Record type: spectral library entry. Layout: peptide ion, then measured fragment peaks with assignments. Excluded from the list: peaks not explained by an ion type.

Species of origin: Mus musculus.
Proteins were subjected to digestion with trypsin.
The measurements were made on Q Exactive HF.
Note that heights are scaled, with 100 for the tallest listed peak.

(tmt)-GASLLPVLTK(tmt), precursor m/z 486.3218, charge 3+
169.134 ... 57 <int PV-CO>
183.150 ... 7 <int LP-CO>
197.129 ... 24 <int PV>
211.144 ... 6 <int LP>
215.139 ... 2 <int LT>
230.171 ... 55 <tag ion>
259.197 ... 2 <a1>
287.192 ... 6 <b1>
310.212 ... 5 <int LPV>
330.234 ... 6 <a2>
358.229 ... 14 <b2>
376.276 ... 51 <y1>
417.266 ... 20 <a3>
427.250 ... 13 <b3-H2O>
445.261 ... 86 <b3>
459.313 ... 2 <y2-H2O>
477.324 ... 67 <y2>
530.351 ... 49 <a4>
540.335 ... 9 <b4-H2O>
558.346 ... 100 <b4>
572.397 ... 6 <y3-H2O>
590.408 ... 50 <y3>
643.435 ... 13 <a5>
671.430 ... 58 <b5>
671.462 ... 3 <y4-H2O>
689.476 ... 13 <y4>
786.531 ... 6 <y5>
How sure: 0.99

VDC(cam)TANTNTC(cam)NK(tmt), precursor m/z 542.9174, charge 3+
133.043 ... 28 <immonium C(cam)>
187.108 ... 19 <a2>
215.103 ... 19 <b2>
230.170 ... 100 <tag ion>
269.124 ... 4 <int TAN-H2O>
287.135 ... 6 <int TAN>
315.112 ... 9 <int C(cam)TA-H2O>
325.678 ... 4 <y3²⁺>
333.122 ... 4 <int C(cam)TA>
359.102 ... 10 <int DC(cam)T-H2O>
375.133 ... 5 <b3>
376.275 ... 56 <y1>
377.112 ... 4 <int DC(cam)T>
473.292 ... 18 <y2-NH3>
490.318 ... 67 <y2>
633.323 ... 5 <y3-NH3>
650.349 ... 32 <y3>
733.386 ... 4 <y4-H2O>
751.397 ... 9 <y4>
847.429 ... 4 <y5-H2O>
848.411 ... 7 <y5-NH3>
949.461 ... 4 <y6-NH3>
How sure: 0.99

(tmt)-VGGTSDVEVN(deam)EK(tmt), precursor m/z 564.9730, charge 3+
187.108 ... 5 <int DV-CO>
201.123 ... 6 <int VE-CO>
203.066 ... 3 <int SD>
215.103 ... 3 <int DV>
217.082 ... 3 <int N(deam)E-CO>
229.118 ... 2 <int VE>
230.170 ... 55 <tag ion>
244.157 ... 2 <y2-H2O²⁺>
245.077 ... 2 <int N(deam)E>
301.243 ... 9 <a1>
329.238 ... 13 <b1>
376.275 ... 40 <y1>
386.260 ... 7 <b2>
443.281 ... 11 <b3>
487.308 ... 3 <y2-H2O>
505.318 ... 40 <y2>
516.334 ... 4 <a4>
526.318 ... 2 <b4-H2O>
544.329 ... 10 <b4>
602.335 ... 3 <y3-H2O>
603.317 ... 4 <y3-NH3>
603.366 ... 2 <a5>
613.350 ... 5 <b5-H2O>
620.345 ... 44 <y3>
631.361 ... 8 <b5>
719.414 ... 7 <y4>
728.377 ... 3 <b6-H2O>
746.388 ... 100 <b6>
817.460 ... 4 <a7>
845.456 ... 12 <b7>
848.454 ... 2 <y5>
946.505 ... 4 <a8>
974.500 ... 9 <b8>
How sure: 0.99

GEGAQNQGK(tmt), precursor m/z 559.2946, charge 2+
159.077 ... 10 <a2>
169.061 ... 4 <b2-H2O>
187.071 ... 38 <b2>
200.103 ... 6 <int AQ>
226.082 ... 19 <b3-H2O>
230.170 ... 47 <tag ion>
243.109 ... 9 <int QN>
244.093 ... 40 <b3>
257.124 ... 7 <int GAQ>
287.135 ... 11 <a4>
297.119 ... 5 <b4-H2O>
314.146 ... 3 <int AQN>
315.130 ... 9 <b4>
376.276 ... 32 <y1>
433.297 ... 100 <y2>
543.346 ... 5 <y3-H2O>
544.329 ... 29 <y3-NH3>
561.356 ... 32 <y3>
658.373 ... 10 <y4-NH3>
675.399 ... 34 <y4>
786.431 ... 9 <y5-NH3>
803.459 ... 4 <y5>
How sure: 0.99

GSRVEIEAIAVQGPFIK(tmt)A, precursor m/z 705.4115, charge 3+
120.081 ... 21 <immonium F>
143.118 ... 14 <int AV-CO>
155.082 ... 19 <int GP>
157.134 ... 7 <int AI-CO>
171.113 ... 6 <int AV>
185.129 ... 6 <int AI>
186.087 ... 8 <int QG>
201.087 ... 6 <int EA>
217.134 ... 29 <int PF-CO>
228.134 ... 7 <int VQ>
230.170 ... 98 <tag ion>
243.134 ... 6 <int EI>
245.129 ... 16 <int PF>
284.135 ... 6 <b3-NH3>
301.162 ... 11 <b3>
302.150 ... 13 <int GPF>
421.722 ... 9 <b8²⁺>
447.313 ... 100 <y2>
471.349 ... 5 <int IK(tmt)>
501.278 ... 5 <a5>
512.247 ... 5 <b5-NH3>
529.273 ... 21 <b5>
560.397 ... 48 <y3>
642.358 ... 8 <b6>
707.465 ... 20 <y4>
743.405 ... 14 <a7>
771.400 ... 53 <b7>
804.518 ... 32 <y5>
814.441 ... 23 <a8>
842.437 ... 95 <b8>
861.540 ... 35 <y6>
927.526 ... 27 <a9>
955.521 ... 26 <b9>
972.572 ... 10 <y7-NH3>
989.598 ... 6 <y7>
998.563 ... 26 <a10>
1026.558 ... 38 <b10>
1097.632 ... 14 <a11>
1125.629 ... 7 <b11>
How sure: 0.99